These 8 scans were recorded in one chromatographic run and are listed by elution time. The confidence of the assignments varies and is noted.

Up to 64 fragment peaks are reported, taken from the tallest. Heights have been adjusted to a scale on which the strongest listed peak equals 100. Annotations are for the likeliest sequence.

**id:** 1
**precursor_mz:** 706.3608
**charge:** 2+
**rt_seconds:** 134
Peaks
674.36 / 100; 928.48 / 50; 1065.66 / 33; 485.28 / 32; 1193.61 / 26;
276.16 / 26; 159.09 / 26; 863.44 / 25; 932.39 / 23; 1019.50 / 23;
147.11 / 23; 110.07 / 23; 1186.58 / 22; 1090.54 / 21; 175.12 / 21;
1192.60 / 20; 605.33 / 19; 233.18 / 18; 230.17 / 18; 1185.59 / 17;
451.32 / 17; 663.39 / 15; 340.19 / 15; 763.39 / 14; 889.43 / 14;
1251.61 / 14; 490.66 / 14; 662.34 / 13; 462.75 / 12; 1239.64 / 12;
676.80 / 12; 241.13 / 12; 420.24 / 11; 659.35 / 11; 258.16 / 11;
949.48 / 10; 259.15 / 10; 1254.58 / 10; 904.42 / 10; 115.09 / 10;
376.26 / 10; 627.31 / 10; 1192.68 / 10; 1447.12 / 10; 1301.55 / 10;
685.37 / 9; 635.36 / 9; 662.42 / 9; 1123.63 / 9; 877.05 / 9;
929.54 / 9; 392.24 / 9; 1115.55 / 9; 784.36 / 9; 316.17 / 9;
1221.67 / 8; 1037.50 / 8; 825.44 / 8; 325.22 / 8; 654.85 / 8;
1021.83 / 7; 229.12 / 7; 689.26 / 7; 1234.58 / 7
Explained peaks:
175.12  y1
763.39  y6
420.24  b1
863.44  b6
258.16  y2-64
485.28  y4-64
904.42  y8-17
392.24  a1
674.36  precursor-64(2+)
Suggested sequence: (tmtpro)-DATGVDINM(ox)R
Confidence in the match: 50%
Other contenders: none in contention
Observed mass: 1410.707 Da

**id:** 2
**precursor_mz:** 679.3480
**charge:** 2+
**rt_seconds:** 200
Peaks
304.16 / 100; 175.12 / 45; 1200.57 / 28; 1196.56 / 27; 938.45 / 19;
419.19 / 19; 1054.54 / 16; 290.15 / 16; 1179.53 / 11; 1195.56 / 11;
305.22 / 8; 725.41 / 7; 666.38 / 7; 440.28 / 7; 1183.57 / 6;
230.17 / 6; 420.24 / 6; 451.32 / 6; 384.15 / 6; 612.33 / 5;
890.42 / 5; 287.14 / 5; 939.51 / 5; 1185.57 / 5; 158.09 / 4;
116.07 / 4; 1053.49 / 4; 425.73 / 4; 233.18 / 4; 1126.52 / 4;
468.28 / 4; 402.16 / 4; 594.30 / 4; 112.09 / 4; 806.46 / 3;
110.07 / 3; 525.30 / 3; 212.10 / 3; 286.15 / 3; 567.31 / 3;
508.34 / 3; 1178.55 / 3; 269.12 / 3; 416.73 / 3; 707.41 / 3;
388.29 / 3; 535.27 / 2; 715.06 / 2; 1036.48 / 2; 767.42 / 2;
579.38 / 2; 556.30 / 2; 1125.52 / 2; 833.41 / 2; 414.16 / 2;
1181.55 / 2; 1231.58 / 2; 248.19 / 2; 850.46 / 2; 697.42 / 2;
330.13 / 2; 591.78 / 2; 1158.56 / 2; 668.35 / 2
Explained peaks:
175.12  y1
304.16  y2
419.19  y3
890.42  y8
468.28  b1
525.30  b2
612.33  b3
725.41  b4
939.51  b6
1054.54  b7
1183.57  b8
158.09  y1-17
286.15  y2-18
287.14  y2-17
402.16  y3-17
707.41  b4-18
440.28  a1
697.42  a4
330.13  VDD internal
112.09  imm(R-17)
Suggested sequence: (tmtpro)-YGSIVDDER
Confidence in the match: 90%
Other contenders: none in contention
Modified residues: a TMTpro tag on the N-terminus
Monoisotopic mass: 1356.6846 Da
Backbone bonds with an ion: 7 of 8
Source protein: Ras GTPase-activating-like protein IQGAP2 (IQGAP2, Q13576)
Observed mass: 1356.681 Da

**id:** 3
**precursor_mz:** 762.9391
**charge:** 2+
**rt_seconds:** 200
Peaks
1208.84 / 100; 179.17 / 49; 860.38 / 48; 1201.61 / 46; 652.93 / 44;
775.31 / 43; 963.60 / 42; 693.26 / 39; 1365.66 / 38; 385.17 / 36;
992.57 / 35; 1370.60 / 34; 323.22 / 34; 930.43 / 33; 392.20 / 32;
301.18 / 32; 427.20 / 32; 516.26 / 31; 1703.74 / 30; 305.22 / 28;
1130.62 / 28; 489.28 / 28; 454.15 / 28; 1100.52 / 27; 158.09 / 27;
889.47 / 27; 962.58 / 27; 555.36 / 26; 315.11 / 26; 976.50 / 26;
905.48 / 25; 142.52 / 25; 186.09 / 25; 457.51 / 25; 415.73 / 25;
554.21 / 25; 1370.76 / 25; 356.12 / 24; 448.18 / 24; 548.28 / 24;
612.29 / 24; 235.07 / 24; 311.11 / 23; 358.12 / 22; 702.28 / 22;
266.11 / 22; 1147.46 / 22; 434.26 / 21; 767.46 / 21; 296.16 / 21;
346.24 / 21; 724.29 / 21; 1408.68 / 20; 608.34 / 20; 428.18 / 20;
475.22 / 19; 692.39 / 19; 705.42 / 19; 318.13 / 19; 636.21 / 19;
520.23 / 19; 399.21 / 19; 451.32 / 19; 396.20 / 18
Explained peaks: none made
Suggested sequence: no confident match
Observed mass: 1523.864 Da

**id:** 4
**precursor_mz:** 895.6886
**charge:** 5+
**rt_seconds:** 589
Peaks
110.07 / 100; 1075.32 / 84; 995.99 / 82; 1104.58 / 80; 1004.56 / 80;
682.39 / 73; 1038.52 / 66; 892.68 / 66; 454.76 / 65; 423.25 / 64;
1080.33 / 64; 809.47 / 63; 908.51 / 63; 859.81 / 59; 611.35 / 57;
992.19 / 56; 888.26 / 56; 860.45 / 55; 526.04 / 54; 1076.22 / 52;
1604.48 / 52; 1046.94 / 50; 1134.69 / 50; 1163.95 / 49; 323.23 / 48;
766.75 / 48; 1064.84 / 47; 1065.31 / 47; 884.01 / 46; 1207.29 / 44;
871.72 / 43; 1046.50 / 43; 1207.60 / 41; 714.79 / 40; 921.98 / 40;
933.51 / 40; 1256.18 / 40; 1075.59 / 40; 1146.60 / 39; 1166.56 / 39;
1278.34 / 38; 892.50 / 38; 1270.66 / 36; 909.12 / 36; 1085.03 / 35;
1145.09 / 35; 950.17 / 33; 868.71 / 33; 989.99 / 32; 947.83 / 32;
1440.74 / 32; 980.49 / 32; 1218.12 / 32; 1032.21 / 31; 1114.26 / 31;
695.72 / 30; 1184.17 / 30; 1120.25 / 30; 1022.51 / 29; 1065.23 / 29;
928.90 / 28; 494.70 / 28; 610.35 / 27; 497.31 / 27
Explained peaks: none made
Suggested sequence: unknown
Observed mass: 4473.407 Da

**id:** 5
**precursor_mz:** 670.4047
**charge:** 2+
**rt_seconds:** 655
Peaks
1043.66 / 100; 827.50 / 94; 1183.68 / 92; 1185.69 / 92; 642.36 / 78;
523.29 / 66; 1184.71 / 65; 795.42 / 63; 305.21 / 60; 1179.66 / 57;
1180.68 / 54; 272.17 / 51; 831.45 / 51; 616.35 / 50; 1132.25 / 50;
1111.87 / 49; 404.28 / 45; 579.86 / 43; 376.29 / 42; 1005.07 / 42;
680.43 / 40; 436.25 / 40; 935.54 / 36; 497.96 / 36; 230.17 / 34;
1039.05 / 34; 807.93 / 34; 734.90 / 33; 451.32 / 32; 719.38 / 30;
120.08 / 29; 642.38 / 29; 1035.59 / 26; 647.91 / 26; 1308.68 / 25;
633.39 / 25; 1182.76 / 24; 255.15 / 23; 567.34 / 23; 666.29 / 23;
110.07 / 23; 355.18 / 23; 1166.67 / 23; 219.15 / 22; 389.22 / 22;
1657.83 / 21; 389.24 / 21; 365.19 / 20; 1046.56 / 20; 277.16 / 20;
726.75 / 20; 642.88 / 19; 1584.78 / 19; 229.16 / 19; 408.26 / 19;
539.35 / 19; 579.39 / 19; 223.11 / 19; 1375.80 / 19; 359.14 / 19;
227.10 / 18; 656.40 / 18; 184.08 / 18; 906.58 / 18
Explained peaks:
272.17  y2
404.28  b1
567.34  b2
680.43  b3
827.50  b4
255.15  y2-17
376.29  a1
539.35  a2
120.08  imm(F)
305.21  whole tag
Suggested sequence: (tmtpro)-VYLFLQPR
Confidence in the match: 50%
Other contenders: none in contention
Observed mass: 1338.795 Da

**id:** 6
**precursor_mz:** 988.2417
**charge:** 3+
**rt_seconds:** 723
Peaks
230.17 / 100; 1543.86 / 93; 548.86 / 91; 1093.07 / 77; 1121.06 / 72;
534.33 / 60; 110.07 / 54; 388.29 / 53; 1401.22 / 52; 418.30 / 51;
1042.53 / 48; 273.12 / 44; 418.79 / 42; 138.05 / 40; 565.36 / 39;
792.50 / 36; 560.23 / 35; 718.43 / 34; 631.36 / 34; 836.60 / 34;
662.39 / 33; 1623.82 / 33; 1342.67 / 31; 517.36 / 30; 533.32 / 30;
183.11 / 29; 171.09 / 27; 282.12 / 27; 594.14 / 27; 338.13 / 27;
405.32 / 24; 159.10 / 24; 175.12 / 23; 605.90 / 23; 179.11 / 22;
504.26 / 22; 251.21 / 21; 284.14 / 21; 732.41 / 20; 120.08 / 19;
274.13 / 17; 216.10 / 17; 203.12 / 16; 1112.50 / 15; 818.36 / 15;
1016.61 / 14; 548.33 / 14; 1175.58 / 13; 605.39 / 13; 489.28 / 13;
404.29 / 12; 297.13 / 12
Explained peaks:
565.36  y2
792.50  y4
404.29  b1
836.60  b2
418.79  b2(2+)
548.86  b4(2+)
605.39  b5(2+)
548.33  y2-17
662.39  y3-17
1623.82  y13-17
120.08  imm(F)
Suggested sequence: (tmtpro)-VK(tmtpro)PYIIDLGSGNGTFLNNK(tmtpro)
Confidence in the match: 75%
Other contenders: none in contention
Observed mass: 2961.703 Da

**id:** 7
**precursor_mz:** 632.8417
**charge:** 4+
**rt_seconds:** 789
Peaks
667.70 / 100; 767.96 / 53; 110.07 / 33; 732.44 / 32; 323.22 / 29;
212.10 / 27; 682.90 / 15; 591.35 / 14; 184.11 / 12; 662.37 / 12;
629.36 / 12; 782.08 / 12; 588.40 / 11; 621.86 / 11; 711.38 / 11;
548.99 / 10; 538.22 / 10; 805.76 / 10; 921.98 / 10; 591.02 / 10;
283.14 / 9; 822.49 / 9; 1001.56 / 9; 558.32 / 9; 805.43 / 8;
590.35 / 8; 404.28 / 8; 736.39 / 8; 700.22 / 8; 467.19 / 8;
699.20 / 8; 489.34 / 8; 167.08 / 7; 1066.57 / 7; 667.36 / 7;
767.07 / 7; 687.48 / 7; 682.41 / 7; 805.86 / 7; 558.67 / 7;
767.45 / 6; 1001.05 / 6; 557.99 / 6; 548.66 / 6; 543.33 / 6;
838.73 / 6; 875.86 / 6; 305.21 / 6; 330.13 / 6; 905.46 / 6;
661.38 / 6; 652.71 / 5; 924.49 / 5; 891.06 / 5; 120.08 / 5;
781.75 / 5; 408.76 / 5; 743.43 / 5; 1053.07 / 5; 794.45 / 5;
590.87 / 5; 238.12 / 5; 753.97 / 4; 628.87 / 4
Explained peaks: none made
Suggested sequence: unknown
Observed mass: 2527.338 Da

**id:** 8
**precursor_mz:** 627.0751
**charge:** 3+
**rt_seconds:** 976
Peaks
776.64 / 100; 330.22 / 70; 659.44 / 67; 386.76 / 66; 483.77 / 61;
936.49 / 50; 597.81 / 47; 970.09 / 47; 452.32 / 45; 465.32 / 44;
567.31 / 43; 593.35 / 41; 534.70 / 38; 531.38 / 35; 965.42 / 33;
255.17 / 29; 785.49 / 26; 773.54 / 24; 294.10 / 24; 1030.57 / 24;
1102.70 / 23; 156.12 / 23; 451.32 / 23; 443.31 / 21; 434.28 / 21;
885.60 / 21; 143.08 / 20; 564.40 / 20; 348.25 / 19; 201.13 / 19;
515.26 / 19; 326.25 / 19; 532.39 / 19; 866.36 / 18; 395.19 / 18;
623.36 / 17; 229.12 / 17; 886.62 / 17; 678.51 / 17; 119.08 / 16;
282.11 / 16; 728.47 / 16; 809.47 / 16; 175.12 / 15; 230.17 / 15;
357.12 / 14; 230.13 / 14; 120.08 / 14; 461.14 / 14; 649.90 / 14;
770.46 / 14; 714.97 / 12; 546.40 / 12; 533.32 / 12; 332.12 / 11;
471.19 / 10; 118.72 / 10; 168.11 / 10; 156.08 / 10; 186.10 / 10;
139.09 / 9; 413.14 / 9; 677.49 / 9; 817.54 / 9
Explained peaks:
451.32  y1
564.40  y2
677.49  y3
531.38  b2
659.44  b3
885.60  b5
Suggested sequence: (tmtpro)-LLQIIDTTLLK(tmtpro)
Confidence in the match: 75%
Other contenders: none in contention
Observed mass: 1878.203 Da

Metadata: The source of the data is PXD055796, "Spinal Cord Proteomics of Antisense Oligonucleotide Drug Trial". Sample origin: Homo sapiens. Sample details: run type: fraction series; material: spinal cord tissue; extract: high-pH reversed-phase peptide fraction; fraction: 43. Protein digestion was performed with trypsin. For these measurements the instrument was Orbitrap Astral and fragmentation was done by HCD.